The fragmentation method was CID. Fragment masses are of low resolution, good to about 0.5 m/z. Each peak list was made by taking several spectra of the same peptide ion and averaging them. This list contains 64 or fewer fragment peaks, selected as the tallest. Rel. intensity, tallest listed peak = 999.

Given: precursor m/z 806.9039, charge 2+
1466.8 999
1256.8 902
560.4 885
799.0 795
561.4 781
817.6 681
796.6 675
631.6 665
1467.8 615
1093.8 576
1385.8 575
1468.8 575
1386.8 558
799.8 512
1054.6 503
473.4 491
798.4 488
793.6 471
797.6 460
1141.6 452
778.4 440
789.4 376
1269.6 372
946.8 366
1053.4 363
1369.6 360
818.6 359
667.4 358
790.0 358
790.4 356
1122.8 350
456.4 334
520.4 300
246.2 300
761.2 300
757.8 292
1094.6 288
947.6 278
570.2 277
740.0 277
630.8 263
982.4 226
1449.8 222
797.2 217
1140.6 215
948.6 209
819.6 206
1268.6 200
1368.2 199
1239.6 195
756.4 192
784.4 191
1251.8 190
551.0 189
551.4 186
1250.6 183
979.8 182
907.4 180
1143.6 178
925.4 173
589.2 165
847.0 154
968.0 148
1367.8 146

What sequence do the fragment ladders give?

The precursor sits at m/z 806.9039 with charge 2+, so the neutral mass is 1611.793 Da.

The y ions, taken from the C-terminus, build up from water plus a proton (19.018):
y2 246.2: +227.2 = a gap that may be A + R, or K/Q + V, or L/I + N (this step gives no order)
y4 473.4: +227.2 = a gap that may be A + R, or K/Q + V, or L/I + N (this step gives no order)
y5 560.4: +87.0 = S
y6 631.6: +71.2 = A
y7 817.6: +186.0 = W
y8 946.8: +129.2 = E
y9 1093.8: +147.0 = F
y10 1256.8: +163.0 = Y
y11 1385.8: +129.0 = E
The last y ion falls 227.0 short of MH+, which corresponds to a gap that may be A + R, or K/Q + V, or L/I + N (this step gives no order)

Reading from the N-terminal end, the b series starts at a proton (1.007):
b? 520.4: +519.4 = a stretch that the mass alone does not identify
b? 667.4: +147.0 = F
b? 796.6: +129.2 = E
b? 982.4: +185.8 = W
b? 1053.4: +71.0 = A
b? 1140.6: +87.2 = S
b? 1268.6: +128.0 = K/Q
b? 1367.8: +99.2 = V
b? 1466.8: +99.0 = V
From the end of the b ladder to the whole peptide (MH+, less water): 128.0 = K/Q

So far the sequence reads {227.0}EYFEWAS(K/Q)VV(K/Q), with masses in place of the unread parts.

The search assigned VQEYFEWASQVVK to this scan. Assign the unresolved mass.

227.0 = VQ (calculated 227.127)
Calculated mass 1611.793 Da; observed 1611.793 Da.

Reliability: 0.99
Ion assignments:
246.2 → y2
473.4 → y4
520.4 → b4
560.4 → y5
631.6 → y6
667.4 → b5
757.8 → y12²⁺
796.6 → b6
817.6 → y7
818.6 → y7 M+1
946.8 → y8
982.4 → b7
1053.4 → b8
1093.8 → y9
1140.6 → b9
1250.6 → b10-H2O
1251.8 → b10-NH3
1256.8 → y10
1268.6 → b10
1367.8 → b11
1385.8 → y11
1386.8 → y11 M+1
1449.8 → b12-NH3
1466.8 → b12
1467.8 → b12 M+1